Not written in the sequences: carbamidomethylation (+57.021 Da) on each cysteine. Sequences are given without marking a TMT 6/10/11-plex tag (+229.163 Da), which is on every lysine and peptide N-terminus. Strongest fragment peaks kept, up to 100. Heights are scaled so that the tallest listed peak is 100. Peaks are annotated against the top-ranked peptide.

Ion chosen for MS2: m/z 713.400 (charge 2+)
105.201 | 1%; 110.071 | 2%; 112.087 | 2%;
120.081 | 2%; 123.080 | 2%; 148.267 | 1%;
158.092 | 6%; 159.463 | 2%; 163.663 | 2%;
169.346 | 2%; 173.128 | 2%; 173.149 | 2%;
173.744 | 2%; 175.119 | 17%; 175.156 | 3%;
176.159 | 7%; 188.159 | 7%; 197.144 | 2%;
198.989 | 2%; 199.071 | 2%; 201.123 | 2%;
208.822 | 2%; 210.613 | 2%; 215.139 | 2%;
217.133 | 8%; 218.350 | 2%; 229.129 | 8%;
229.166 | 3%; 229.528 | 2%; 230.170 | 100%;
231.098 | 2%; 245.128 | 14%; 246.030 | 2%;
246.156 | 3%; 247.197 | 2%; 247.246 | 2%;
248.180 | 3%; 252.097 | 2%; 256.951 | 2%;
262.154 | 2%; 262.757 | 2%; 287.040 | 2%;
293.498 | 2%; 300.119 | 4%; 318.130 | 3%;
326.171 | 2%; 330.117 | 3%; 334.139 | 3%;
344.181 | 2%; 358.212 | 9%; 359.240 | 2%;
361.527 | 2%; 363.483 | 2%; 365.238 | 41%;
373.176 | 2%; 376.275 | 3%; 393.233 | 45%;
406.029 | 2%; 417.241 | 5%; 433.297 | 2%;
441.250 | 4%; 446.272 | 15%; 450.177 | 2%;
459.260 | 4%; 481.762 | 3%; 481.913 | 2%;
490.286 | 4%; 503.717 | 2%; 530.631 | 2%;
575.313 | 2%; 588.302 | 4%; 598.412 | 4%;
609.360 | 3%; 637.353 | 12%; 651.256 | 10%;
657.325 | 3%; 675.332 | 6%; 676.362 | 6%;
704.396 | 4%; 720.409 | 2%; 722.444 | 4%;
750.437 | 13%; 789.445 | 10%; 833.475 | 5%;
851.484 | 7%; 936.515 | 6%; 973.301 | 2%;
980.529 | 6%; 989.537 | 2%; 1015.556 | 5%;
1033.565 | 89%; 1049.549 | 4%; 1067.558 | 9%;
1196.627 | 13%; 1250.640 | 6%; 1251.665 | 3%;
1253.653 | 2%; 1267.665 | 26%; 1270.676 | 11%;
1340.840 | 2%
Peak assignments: 112.087 = immonium R-NH3, 120.081 = immonium F, 158.092 = y1-NH3, 173.128 = internal SL-CO, 175.119 = y1, 201.123 = internal SL, 215.139 = internal LT, 217.133 = internal PF-CO, 229.129 = y2-NH3, 230.170 = whole tag, 231.098 = internal TE, 245.128 = internal PF, 246.156 = y2, 300.119 = internal TES-H2O, 318.130 = internal TES, 326.171 = internal LTE-H2O, 344.181 = internal LTE, 358.212 = internal PFL, 359.240 = y3, 365.238 = a1, 393.233 = b1, 446.272 = y4, 459.260 = internal PFLT, 490.286 = b2, 575.313 = y5, 588.302 = internal PFLTE, 609.360 = a3, 637.353 = b3, 675.332 = internal PFLTES, 676.362 = y6, 704.396 = prec-H2O²⁺, 722.444 = a4, 750.437 = b4, 789.445 = y7, 833.475 = b5-H2O, 851.484 = b5, 936.515 = y8, 980.529 = b6, 1015.556 = y9-H2O, 1033.565 = y9, 1049.549 = b7-H2O, 1067.558 = b7
Peptide: YPFLTESLAR - 0.99
Molecular formula: C64[13C]4H105N14[15N]O18; Explained intensity: 72%; Cleavages seen: 9 of 9; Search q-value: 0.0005; Observed mass: 1424.785 Da

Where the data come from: Proteolytic enzyme: trypsin. Tandem mass spectra were obtained on Orbitrap Fusion Lumos.